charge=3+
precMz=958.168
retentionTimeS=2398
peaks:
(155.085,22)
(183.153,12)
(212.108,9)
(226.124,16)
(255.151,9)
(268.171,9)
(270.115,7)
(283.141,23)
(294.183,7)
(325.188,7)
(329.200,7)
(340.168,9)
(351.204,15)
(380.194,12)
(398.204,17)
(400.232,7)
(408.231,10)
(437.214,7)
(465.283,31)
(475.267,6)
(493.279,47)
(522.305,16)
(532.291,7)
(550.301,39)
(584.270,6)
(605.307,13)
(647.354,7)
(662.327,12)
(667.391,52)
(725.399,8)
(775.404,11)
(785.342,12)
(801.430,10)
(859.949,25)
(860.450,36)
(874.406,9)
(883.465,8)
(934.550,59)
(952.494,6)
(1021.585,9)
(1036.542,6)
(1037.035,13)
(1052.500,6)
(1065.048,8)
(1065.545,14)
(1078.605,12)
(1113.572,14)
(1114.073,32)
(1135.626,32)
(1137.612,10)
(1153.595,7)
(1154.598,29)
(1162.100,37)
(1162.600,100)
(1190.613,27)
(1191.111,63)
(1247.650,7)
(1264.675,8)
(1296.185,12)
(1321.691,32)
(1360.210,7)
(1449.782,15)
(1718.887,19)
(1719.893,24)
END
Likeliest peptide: GPAGPIGPPGPAGQPGDKGEGGSPGLPGIAGPR
Conf.: 98%
Modified residues: none | Calculated mass: 2871.4628 Da | Share of listed intensity explained: 71% | Bond coverage: 18 of 32 | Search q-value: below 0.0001 | Protein match: Collagen alpha-1(III) chain (Col3a1, P08121) | Protein positions: 761-793 | Taxon: Mus musculus | Precursor neutral mass: 2871.482 Da
Fragment annotation: y27²⁺ M+1 (1191.111), y10 (934.550), y7 (667.391), b6 (493.279), b7 (550.301), y26²⁺ (1162.100), y19²⁺ M+1 (860.450), y25²⁺ M+1 (1114.073), y15 (1321.691), y13 (1135.626), a6 (465.283), b14 (1154.598), y27²⁺ (1190.613), y19²⁺ (859.949), y19 M+1 (1719.893), b4 (283.141), y19 (1718.887), internal-PGDK (398.204), a7 (522.305), y16 (1449.782), y25²⁺ (1113.572), y24²⁺ M+1 (1065.545), y23²⁺ M+1 (1037.035), b5 (380.194), y12 (1078.605), b10 (801.430), y11 (1021.585), y14 (1264.675), y24²⁺ (1065.048), y16²⁺ (725.399), y26-NH3²⁺ (1153.595), b8 (647.354), y14-NH3 (1247.650), b7-H2O (532.291), y4 (400.232), internal-GPIG (325.188), b6-H2O (475.267), y21²⁺ (952.494), internal-PGDKGE (584.270), y23²⁺ (1036.542)

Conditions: The biological material was derived from Mus musculus. Digested with trypsin. Spectra from Q Exactive, fragmentation method HCD.